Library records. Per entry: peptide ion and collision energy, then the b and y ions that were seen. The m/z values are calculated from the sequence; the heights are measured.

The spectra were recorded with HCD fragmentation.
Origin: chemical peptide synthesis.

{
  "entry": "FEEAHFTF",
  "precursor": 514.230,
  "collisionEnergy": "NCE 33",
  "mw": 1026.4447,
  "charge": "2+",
  "peaks": [[166.086, 100, "y1"], [267.134, 31, "y2"], [277.118, 76, "b2"], [307.632, 10, "b5(2+)"], [381.166, 5, "b6(2+)"], [406.161, 7, "b3"], [477.198, 2, "b4"], [551.261, 36, "y4"], [614.257, 81, "b5"], [622.298, 19, "y5"], [751.341, 45, "y6"], [761.325, 21, "b6"], [862.373, 38, "b7"], [880.384, 43, "y7"]]
}

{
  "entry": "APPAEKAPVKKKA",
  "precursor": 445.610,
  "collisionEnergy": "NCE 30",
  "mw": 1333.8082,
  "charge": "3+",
  "peaks": [[169.097, 20, "b2"], [218.150, 6, "y2"], [335.734, 4, "y6(2+)"], [346.245, 3, "y3"], [371.253, 2, "y7(2+)"], [474.340, 2, "y4"], [499.821, 3, "y9(2+)"], [535.340, 7, "y10(2+)"], [583.866, 100, "y11(2+)"], [632.393, 7, "y12(2+)"], [670.461, 8, "y6"], [741.498, 7, "y7"], [869.593, 2, "y8"], [998.636, 1, "y9"]]
}

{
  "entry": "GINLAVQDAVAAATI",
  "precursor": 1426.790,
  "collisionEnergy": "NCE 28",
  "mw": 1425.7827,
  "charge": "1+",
  "peaks": [[285.156, 14, "b3"], [398.240, 28, "b4"], [469.277, 61, "b5"], [568.345, 72, "b6"], [696.404, 19, "b7"], [811.431, 37, "b8"], [859.452, 6, "y9"], [882.468, 100, "b9"], [981.536, 72, "b10"], [1052.573, 52, "b11"], [1123.611, 45, "b12"], [1194.648, 27, "b13"], [1295.695, 8, "b14"]]
}

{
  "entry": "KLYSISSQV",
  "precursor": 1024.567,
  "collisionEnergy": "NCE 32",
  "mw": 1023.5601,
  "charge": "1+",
  "peaks": [[242.186, 10, "b2"], [246.145, 20, "y2"], [405.250, 35, "b3"], [492.282, 59, "b4"], [605.366, 100, "b5"], [692.398, 46, "b6"], [779.430, 40, "b7"], [907.488, 61, "b8"]]
}

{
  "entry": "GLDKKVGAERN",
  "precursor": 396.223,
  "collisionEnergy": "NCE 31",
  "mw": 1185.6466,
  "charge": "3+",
  "peaks": [[133.061, 5, "y1"], [171.113, 20, "b2"], [286.140, 4, "b3"], [289.162, 8, "y2"], [321.203, 4, "b6(2+)"], [387.217, 22, "y7(2+)"], [418.204, 12, "y3"], [451.264, 38, "y8(2+)"], [489.242, 17, "y4"], [508.778, 76, "y9(2+)"], [542.330, 7, "b5"], [546.263, 100, "y5"], [565.320, 3, "y10(2+)"], [645.331, 60, "y6"], [773.426, 27, "y7"]]
}

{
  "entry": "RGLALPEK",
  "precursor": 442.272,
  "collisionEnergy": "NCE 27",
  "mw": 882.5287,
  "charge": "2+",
  "peaks": [[147.113, 32, "y1"], [256.171, 2, "b5(2+)"], [276.155, 4, "y2"], [304.698, 4, "b6(2+)"], [373.208, 43, "y3"], [398.251, 12, "b4"], [486.292, 3, "y4"], [511.335, 100, "b5"], [608.388, 2, "b6"], [727.435, 2, "y7"], [737.430, 53, "b7"]]
}

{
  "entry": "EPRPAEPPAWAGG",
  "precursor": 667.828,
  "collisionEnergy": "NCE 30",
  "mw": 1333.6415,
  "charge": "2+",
  "peaks": [[133.061, 11, "y2"], [204.098, 27, "y3"], [227.103, 10, "b2"], [383.204, 6, "b3"], [389.198, 7, "b7(2+)"], [390.177, 15, "y4"], [437.725, 8, "b8(2+)"], [473.243, 16, "b9(2+)"], [551.294, 23, "b5"], [558.267, 6, "y6"], [566.283, 51, "b10(2+)"], [601.801, 64, "b11(2+)"], [630.312, 29, "b12(2+)"], [655.320, 45, "y7"], [680.336, 58, "b6"], [777.389, 6, "b7"], [855.400, 15, "y9"], [945.479, 100, "b9"], [1131.558, 23, "b10"]]
}

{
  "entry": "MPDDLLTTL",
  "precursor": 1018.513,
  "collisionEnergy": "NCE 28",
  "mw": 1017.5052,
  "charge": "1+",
  "peaks": [[229.101, 4, "b2"], [233.150, 6, "y2"], [334.197, 5, "y3"], [344.127, 9, "b3"], [447.281, 2, "y4"], [459.154, 63, "b4"], [572.238, 100, "b5"], [685.323, 98, "b6"], [786.370, 36, "b7"], [887.418, 20, "b8"]]
}

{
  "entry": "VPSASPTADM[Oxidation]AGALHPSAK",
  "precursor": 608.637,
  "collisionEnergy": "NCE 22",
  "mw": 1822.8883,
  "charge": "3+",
  "peaks": [[197.128, 23, "b2"], [390.722, 10, "y8(2+)"], [402.235, 23, "y4"], [442.230, 13, "b5"], [499.758, 10, "y10(2+)"], [539.294, 13, "y5"], [652.378, 13, "y6"], [691.840, 57, "y14(2+)"], [711.367, 3, "b8"], [711.838, 30, "b15(2+)"], [735.356, 43, "y15(2+)"], [770.875, 17, "y16(2+)"], [780.436, 30, "y8"], [814.391, 100, "y17(2+)"], [826.394, 13, "b9"], [839.399, 10, "b18(2+)"], [851.473, 10, "y9"], [862.917, 30, "y18(2+)"], [973.430, 3, "b10"], [1101.488, 3, "b12"]]
}